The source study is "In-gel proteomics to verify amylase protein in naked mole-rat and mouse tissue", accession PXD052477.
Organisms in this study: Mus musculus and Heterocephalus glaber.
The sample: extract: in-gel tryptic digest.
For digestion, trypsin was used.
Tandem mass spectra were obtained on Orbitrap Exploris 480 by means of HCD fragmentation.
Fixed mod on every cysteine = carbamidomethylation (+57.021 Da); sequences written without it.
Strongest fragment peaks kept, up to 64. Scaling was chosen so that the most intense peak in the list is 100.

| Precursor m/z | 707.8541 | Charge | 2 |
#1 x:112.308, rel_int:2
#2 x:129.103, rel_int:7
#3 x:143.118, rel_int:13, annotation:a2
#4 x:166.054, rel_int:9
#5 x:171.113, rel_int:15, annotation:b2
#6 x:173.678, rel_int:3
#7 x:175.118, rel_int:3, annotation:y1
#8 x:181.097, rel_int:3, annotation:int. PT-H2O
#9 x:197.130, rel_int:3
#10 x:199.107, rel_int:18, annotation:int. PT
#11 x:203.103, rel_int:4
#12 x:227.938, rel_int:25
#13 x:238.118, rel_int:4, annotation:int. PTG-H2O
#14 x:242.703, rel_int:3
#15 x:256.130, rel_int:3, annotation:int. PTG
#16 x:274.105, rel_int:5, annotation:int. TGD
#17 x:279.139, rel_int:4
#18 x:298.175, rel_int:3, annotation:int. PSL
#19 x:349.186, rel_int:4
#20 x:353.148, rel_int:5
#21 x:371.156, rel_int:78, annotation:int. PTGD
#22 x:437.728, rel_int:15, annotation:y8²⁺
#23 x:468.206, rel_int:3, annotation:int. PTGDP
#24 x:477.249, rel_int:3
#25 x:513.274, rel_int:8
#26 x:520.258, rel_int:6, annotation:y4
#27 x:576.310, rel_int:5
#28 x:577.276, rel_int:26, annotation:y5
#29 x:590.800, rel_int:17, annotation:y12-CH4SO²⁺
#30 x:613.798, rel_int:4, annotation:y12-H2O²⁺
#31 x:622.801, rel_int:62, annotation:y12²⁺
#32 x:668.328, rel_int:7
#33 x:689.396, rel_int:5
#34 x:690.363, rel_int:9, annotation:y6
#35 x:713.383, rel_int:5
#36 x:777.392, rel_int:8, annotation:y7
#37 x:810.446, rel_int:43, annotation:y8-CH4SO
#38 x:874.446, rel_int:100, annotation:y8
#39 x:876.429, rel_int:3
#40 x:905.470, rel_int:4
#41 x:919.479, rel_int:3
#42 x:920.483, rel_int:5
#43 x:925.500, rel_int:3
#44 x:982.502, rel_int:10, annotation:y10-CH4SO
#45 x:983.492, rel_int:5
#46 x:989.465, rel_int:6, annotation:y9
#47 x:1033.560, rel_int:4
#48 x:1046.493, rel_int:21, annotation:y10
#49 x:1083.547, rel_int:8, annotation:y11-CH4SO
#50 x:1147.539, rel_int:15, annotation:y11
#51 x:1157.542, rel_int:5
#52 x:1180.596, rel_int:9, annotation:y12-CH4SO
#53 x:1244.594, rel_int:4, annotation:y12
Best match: GLPTGDPSLGPM[+15.9949]TR (0.99)
Mods: oxidation on M12 | Calculated mass: 1413.6922 Da | Error: +1.0 ppm | Share of listed intensity explained: 79% | Cleavages seen: 10 of 13 | Measured neutral mass: 1413.694 Da | Order taken from the database: G1-L2, P11-T13